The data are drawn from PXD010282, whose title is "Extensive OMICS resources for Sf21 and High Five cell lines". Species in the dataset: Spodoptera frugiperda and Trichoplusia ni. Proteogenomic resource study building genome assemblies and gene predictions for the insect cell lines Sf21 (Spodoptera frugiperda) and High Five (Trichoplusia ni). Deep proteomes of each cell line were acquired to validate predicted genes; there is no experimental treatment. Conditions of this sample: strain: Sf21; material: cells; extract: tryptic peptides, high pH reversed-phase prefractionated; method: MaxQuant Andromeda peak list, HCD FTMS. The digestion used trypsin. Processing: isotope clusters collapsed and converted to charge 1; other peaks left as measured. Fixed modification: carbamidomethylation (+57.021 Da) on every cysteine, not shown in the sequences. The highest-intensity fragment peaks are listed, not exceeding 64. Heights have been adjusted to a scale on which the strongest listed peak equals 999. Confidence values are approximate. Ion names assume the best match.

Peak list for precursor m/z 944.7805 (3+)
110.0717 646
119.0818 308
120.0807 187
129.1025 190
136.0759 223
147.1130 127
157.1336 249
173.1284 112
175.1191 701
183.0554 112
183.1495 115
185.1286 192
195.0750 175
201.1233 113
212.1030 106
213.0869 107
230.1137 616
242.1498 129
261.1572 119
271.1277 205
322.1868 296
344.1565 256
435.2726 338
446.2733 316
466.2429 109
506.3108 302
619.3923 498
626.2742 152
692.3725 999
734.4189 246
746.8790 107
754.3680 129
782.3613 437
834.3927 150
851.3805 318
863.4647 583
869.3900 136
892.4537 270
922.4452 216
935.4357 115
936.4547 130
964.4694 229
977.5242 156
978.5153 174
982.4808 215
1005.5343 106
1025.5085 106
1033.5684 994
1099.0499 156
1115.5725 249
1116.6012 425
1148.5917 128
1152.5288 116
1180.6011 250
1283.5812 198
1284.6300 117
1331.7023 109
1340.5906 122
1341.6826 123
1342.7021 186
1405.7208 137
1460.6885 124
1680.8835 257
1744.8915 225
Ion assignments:
175.12	y(1)
322.19	y(2)
435.27	y(3)
506.31	y(4)
619.39	y(5)
734.42	y(6)
863.46	y(7)
1033.57	y(9)
1180.60	y(10)
746.88	y(13)²⁺
185.13	b(2)
242.15	b(3)
466.24	b(5)
626.27	b(6)
782.36	b(8)
869.39	b(9)
982.48	b(10)
1283.58	b(13)
1340.59	b(14)
1116.60	y(10)-CH4SO
1331.70	y(12)-CH4SO
851.38	b(9)-H2O
964.47	b(10)-H2O
157.13	a(2)
754.37	a(8)
173.13	internal SI-CO
201.12	internal SI
110.07	imm(H)
120.08	imm(F)
Match: LAGSHCGVSIGEDGPSQM(+15.99)GLEDLALFR, probability 0.99
Modified residues: oxidation on M18
Molecular formula: C119H190N34O42S2
Monoisotopic mass: 2831.3218 Da
Mass error: -0.8 ppm
Share of listed intensity explained: 54%
Bonds covered: 18 of 26
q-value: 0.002
Precursor neutral mass: 2831.320 Da
Residues the ladder does not order: L1-A2, S4-H5, G7-V8, G11-D13, P15-Q17, G19-L20